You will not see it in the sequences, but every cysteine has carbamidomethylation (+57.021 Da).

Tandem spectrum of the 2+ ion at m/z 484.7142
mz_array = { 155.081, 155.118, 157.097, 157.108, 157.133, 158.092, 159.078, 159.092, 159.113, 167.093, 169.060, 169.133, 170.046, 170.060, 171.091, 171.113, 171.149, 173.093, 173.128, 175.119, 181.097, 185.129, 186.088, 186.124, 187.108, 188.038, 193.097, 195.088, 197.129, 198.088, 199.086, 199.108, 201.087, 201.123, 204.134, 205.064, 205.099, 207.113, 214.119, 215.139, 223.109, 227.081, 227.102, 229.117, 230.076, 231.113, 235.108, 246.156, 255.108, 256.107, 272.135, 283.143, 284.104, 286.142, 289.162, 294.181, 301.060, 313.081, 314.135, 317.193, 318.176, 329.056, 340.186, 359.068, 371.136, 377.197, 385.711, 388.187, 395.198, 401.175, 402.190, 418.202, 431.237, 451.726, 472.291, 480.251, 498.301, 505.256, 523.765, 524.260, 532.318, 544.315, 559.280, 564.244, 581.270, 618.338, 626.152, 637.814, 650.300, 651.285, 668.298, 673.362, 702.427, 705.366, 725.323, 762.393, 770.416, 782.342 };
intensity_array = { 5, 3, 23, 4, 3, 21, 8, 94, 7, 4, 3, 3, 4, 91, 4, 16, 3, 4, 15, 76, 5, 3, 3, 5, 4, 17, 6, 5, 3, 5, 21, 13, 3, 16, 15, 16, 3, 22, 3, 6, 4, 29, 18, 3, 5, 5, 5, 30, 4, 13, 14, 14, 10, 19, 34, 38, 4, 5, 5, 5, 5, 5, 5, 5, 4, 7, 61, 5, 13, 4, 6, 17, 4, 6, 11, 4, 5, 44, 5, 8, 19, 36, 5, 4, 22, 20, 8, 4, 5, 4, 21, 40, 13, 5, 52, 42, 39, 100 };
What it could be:
1) WGGSYENR (0.99)
Modifications: none
Calculated mass: 967.4148 Da
Bond coverage: 7 of 7
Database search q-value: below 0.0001
Protein's organism: Ruegeria pomeroyi
Neutral mass: 967.414 Da
Order not fixed by the main ion series: none
Peak identities:
y1: 175.119
y2: 289.162
y3: 418.202
y4: 581.270
y5: 668.298
y6: 725.323
y7: 782.342
y1-H2O: 157.108
y1-NH3: 158.092
y2-NH3: 272.135
y3-NH3: 401.175
y4-NH3: 564.244
y5-H2O: 650.300
W immonium: 159.092

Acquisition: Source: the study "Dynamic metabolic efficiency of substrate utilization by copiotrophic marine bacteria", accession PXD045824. Species listed for the study: Alteromonas macleodii and Ruegeria pomeroyi DSS-3. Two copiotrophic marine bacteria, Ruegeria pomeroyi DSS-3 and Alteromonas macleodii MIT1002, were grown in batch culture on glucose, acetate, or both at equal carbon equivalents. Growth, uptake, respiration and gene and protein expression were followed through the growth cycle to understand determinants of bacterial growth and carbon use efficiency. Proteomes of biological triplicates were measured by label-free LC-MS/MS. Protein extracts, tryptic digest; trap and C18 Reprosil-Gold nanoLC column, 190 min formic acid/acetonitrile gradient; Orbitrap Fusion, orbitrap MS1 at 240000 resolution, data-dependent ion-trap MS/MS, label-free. The sample: strain: DSS-3; material: cells; medium: acetate. Digest: trypsin. The instrument used was Orbitrap Fusion.